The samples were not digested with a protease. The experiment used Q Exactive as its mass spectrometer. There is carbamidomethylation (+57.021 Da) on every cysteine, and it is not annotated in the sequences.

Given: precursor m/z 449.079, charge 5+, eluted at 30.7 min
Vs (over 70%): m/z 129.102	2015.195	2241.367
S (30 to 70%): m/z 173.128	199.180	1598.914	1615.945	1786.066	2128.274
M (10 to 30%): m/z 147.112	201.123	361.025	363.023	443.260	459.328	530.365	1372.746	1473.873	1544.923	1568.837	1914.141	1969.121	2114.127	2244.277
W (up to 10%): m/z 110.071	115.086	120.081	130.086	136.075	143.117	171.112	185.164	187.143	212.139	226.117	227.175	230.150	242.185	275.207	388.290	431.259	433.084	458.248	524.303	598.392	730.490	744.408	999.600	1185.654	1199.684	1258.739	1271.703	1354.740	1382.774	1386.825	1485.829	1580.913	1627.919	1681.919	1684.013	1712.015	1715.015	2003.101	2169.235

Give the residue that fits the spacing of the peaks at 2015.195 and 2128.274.
The step is 113.079; leucine or isoleucine (L/I) has residue mass 113.084 and matches it.

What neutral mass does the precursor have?
Computed: 2240.359 Da. Method: (m/z − 1.00728) × 5.

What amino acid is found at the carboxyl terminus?
Lysine (K).

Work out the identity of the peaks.
y1-H2O+ 129.102, y1-NH3+ 130.086, internal AV-CO 143.117, y1+ 147.112, internal AV 171.112, internal SL-CO 173.128, a2+ 199.180, internal SL 201.123, internal TK-H2O 212.139, b2+ 227.175, internal TK 230.150, internal LK 242.185, y2+ 275.207, y3+ 388.290, y4+ 459.328, y5+ 530.365, y12+ 1258.739, y14+ 1473.873, b16-H2O+ 1580.913, b16+ 1598.914, y16+ 1615.945, a17+ 1684.013, b17+ 1712.015, y17+ 1715.015, y19+ 1914.141, y20+ 2015.195, y21+ 2128.274, parent+ 2241.367

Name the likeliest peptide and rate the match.
LITKAVAASKERSGVSLAALKK (0.99)

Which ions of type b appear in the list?
b2, b16 and b17.